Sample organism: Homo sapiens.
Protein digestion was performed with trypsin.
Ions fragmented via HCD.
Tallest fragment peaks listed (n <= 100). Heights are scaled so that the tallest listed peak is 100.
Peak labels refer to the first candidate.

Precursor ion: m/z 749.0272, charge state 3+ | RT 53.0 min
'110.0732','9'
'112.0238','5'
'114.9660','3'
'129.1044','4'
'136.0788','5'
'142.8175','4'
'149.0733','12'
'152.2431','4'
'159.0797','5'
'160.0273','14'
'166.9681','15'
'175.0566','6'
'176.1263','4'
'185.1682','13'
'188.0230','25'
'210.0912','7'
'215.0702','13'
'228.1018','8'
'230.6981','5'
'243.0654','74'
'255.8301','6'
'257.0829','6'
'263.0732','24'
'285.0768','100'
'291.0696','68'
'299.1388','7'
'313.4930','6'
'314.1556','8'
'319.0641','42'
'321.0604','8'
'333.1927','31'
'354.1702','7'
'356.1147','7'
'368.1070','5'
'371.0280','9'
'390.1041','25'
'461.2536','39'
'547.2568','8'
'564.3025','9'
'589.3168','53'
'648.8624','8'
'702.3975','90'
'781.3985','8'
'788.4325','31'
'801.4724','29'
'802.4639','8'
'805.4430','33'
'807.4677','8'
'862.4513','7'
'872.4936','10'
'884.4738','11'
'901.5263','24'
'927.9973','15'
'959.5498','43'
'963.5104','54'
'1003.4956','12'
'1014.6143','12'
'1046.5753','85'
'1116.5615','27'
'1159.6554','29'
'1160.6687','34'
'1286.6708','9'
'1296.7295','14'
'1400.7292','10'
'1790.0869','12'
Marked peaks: 333.1927 [y3]; 461.2536 [y4]; 589.3168 [y5]; 702.3975 [y6]; 801.4724 [y7]; 959.5498 [y9]; 1046.5753 [y10]; 1159.6554 [y11]; 1296.7295 [y12]; 648.8624 [y12^2]; 110.0732 [immonium H]; 1160.6687 [y11 M+1]
Proposed peptides:
1) MMASSAPLC[Carbamidomethyl]HLSGTVLQQGTR, probability 0.90
Modified residues: carbamidomethylation on C9 | Error: -9.6 ppm | Cleavages seen: 9 of 20 | Precursor neutral mass: 2244.060 Da | Order taken from the database: M1-C9, G13-T14, G19-R21